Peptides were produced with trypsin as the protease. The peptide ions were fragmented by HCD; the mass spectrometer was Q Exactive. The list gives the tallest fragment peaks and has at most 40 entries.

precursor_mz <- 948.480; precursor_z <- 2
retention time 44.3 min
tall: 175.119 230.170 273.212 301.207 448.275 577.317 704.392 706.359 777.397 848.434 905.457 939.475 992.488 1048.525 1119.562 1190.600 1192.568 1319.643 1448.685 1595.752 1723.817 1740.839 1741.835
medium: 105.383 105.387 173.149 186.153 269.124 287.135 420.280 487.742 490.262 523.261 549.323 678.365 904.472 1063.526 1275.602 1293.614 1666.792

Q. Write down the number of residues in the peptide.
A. Peptide length = 16 residues.

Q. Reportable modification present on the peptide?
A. Yes. Reportable: a TMT 6/10/11-plex tag on the N-terminus.

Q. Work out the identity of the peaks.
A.
m/z 175.119: y1+
m/z 490.262: y4+
m/z 704.392: y6+
m/z 904.472: y8+
m/z 1048.525: y10+
m/z 1119.562: y11+
m/z 1190.600: y12+
m/z 1319.643: y13+
m/z 1448.685: y14+
m/z 1595.752: y15+
m/z 301.207: b1+
m/z 448.275: b2+
m/z 577.317: b3+
m/z 706.359: b4+
m/z 777.397: b5+
m/z 848.434: b6+
m/z 905.457: b7+
m/z 992.488: b8+
m/z 1063.526: b9+
m/z 1192.568: b10+
m/z 1293.614: b11+
m/z 287.135: y2-NH3+
m/z 487.742: y9-NH3++
m/z 1275.602: b11-H2O+
m/z 273.212: a1+
m/z 420.280: a2+
m/z 549.323: a3+
m/z 678.365: a4+
m/z 939.475: precursor-H2O++
m/z 230.170: whole tag

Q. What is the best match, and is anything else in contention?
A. [+229.1629]-AFEEAAGSAETLSVER
Assignment confidence: 99%

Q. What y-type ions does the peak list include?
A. y1, y4, y6, y8, y10, y11, y12, y13, y14 and y15.

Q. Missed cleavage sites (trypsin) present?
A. None.

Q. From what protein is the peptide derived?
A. 1-phosphatidylinositol 4,5-bisphosphate phosphodiesterase delta-1 (Plcd1, P10688), residues 217 to 232.

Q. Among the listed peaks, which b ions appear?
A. b1, b2, b3, b4, b5, b6, b7, b8, b9, b10 and b11.